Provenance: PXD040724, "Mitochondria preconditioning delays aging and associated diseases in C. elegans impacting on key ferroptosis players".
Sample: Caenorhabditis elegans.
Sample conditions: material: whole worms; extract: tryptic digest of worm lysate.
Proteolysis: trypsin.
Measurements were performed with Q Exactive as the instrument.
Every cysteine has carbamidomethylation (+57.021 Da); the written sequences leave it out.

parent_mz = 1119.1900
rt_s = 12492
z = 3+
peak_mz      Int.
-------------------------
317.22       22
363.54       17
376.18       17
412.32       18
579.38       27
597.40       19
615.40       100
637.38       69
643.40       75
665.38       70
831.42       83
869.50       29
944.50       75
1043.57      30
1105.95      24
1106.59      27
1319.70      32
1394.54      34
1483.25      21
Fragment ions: 317.22: y3, 831.42: y8, 944.50: y9, 1043.57: y10, 1319.70: y12
Proposed sequence: YSAEAVANATEVTEDGIEDAFEVIGEQAEAVK
Probability correct: 0.60
Competing matches: none of these 0.40
Neutral mass: 3354.548 Da